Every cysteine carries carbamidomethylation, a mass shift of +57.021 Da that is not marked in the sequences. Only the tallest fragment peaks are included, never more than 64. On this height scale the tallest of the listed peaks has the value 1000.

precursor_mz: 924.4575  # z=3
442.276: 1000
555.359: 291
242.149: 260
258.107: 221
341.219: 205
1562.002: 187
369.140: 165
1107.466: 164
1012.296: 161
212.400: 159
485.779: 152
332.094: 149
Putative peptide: AVAVLEGSKWEDVGMEEEQELPGLR
Match confidence: about even
Precursor neutral mass: 2770.351 Da
Explained peaks:
242.149: b3
258.107: internal EQ
341.219: b4
442.276: y4
555.359: y5

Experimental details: The sample comes from Thermochaetoides thermophila. Sample details: material: purified mitochondrial complex I. Peptides were produced with trypsin as the protease. Measured on Orbitrap Fusion Lumos (HCD).